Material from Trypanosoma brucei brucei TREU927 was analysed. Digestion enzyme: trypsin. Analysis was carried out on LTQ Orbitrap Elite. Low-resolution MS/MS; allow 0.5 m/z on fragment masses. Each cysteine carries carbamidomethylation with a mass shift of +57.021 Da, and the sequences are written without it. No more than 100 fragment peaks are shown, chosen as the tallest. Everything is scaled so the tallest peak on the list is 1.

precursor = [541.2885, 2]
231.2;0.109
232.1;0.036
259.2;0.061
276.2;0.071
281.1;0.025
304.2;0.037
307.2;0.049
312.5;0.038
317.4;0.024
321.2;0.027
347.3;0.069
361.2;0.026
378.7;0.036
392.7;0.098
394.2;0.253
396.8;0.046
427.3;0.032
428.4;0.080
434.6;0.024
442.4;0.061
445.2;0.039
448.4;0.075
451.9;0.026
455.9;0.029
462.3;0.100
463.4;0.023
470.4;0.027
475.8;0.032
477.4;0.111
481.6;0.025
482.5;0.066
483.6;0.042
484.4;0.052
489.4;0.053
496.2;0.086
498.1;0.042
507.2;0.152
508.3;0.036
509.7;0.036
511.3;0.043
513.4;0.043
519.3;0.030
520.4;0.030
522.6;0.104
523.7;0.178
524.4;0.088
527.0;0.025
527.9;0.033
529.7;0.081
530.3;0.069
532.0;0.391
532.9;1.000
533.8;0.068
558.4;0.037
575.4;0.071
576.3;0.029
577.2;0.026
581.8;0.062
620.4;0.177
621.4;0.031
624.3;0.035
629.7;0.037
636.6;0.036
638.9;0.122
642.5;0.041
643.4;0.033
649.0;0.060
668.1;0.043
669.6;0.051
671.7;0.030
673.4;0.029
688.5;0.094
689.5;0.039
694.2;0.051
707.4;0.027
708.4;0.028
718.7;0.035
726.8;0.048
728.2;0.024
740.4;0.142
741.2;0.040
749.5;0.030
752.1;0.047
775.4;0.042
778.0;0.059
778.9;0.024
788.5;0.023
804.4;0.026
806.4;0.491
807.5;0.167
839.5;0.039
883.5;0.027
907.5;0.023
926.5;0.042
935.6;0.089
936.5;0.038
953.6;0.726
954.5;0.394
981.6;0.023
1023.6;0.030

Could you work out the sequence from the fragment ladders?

For the precursor at m/z 541.2885 in charge state 2+, the neutral mass is 1080.562 Da.

The y-ion series, read from the C-terminus, with a start of 19.018 (water plus a proton):
y2 307.2: +288.2 = a gap that fits C(+57.02) + K/Q (order open)
y3 394.2: +87.0 = S
y4 507.2: +113.0 = L/I
y5 620.4: +113.2 = L/I
y6 749.5: +129.1 = E
y7 806.4: +56.9 = G
y8 953.6: +147.2 = F
Intact peptide (MH+) less the final y ion: 128.0 = K/Q

b series, N-terminal residue first, counted from a proton (1.007):
b2 276.2: +275.2 = a gap that fits C(+57.02) + D, or F + K/Q, or K/Q + M(+15.99) (order open)
b 462.3: +186.1 = a gap that fits W, or A + D, or E + G, or S + V (order open)
b 575.4: +113.1 = L/I
b 688.5: +113.1 = L/I
b 775.4: +86.9 = S
b 935.6: +160.2 = C(+57.02)
Step from the last b ion to MH+ less water: 128.0 = K/Q

The peptide assignment is KFGEILSCK, for which the calculated mass is 1080.564 Da. Telling L from I or K from Q takes more than these masses.

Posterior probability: 99%
Ion assignments:
m/z 307.2: y2
m/z 394.2: y3
m/z 507.2: y4
m/z 620.4: y5
m/z 749.5: y6
m/z 806.4: y7
m/z 953.6: y8
m/z 477.4: y8 2+
m/z 276.2: b2
m/z 462.3: b4
m/z 575.4: b5
m/z 688.5: b6
m/z 775.4: b7
m/z 935.6: b8
m/z 489.4: y4-H2O
m/z 259.2: b2-NH3
m/z 445.2: b4-NH3
m/z 558.4: b5-NH3
m/z 532.0: precursor-H2O 2+
m/z 463.4: b4 M+1
m/z 508.3: y4 M+1
m/z 576.3: b5 M+1
m/z 621.4: y5 M+1
m/z 689.5: b6 M+1
m/z 807.5: y7 M+1
m/z 954.5: y8 M+1